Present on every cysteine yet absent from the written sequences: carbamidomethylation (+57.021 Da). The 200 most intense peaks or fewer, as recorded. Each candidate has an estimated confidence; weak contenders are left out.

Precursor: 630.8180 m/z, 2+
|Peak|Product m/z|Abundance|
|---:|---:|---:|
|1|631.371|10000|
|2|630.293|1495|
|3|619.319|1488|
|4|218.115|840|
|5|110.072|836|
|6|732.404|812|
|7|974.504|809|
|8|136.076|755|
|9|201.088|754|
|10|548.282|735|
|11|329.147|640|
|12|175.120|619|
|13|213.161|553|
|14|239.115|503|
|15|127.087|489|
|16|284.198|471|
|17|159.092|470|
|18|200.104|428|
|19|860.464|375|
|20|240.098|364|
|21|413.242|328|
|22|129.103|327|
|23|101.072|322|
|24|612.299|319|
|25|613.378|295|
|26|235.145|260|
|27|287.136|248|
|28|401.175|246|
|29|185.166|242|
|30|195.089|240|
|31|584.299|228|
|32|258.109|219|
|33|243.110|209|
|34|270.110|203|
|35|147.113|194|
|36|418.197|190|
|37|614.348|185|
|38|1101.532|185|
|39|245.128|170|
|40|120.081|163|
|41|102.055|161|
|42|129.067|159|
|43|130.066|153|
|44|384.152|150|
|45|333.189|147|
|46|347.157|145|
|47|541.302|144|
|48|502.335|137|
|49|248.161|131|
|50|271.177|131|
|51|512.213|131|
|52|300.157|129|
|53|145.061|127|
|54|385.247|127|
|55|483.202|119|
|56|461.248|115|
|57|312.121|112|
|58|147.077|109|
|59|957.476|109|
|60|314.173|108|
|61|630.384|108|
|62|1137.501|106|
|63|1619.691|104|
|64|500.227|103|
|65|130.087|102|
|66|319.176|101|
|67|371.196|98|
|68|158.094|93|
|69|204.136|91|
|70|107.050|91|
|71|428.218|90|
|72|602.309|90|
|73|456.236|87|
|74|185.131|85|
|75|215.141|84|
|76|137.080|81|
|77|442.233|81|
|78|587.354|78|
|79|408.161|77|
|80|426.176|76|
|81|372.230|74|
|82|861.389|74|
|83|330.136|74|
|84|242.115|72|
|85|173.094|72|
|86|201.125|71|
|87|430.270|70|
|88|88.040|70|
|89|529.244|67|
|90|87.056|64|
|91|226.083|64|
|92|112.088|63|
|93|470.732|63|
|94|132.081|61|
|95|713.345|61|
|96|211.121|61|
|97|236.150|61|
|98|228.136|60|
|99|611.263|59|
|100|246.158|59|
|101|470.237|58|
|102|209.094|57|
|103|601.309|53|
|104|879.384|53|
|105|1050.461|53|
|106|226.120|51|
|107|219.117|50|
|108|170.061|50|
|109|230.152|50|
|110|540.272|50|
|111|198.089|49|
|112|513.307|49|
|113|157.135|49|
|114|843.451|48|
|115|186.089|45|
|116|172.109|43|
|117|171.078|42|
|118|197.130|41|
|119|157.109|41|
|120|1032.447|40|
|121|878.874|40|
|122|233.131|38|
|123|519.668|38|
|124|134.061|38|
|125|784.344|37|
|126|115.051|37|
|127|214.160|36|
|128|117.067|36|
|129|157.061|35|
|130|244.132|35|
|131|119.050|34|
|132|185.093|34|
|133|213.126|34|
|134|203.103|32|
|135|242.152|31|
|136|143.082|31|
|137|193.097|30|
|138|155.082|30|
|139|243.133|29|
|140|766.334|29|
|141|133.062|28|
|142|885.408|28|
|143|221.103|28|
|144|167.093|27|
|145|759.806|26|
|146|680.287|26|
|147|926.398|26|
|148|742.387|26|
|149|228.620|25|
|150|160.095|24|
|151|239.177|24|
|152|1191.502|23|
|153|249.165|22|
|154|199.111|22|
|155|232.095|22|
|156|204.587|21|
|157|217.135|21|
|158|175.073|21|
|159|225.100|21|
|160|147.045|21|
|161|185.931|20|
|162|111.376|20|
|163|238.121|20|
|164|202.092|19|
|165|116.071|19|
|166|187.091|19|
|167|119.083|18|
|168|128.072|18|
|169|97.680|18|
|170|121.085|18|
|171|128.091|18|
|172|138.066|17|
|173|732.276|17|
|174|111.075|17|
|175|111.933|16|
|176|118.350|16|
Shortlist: {"DK[Carbamyl]NQLASQSAR": "80%", "[Carbamyl]-DKNQLASQSAR": "5%"}
These differ only in where the modification sits.
Organism: Enterobacter cloacae
Peak labels under the best match: 87.06 Imm-N, 88.04 a1+, 101.07 Imm-Q, 112.09 Imm-R-NH3, 157.11 y1-H2O+, 158.09 y1-NH3+, 175.12 y1+, 246.16 y2+, 270.11 b2-NH3+, 287.14 b2+, 333.19 y3+, 384.15 b3-NH3+, 461.25 y4+, 512.21 b4-NH3+, 529.24 b4+, 548.28 y5+, 601.31 y6-H2O+, 619.32 y6+, 732.40 y7+, 860.46 y8+, 957.48 y9-NH3+, 974.50 y9+

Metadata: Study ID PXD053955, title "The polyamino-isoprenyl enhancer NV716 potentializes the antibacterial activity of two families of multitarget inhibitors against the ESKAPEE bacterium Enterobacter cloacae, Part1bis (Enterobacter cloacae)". Sample origin: Enterobacter cloacae. The proteins underwent trypsin digestion. The instrument was Q Exactive Plus. The software merged each recognised isotope cluster into one peak at charge 1.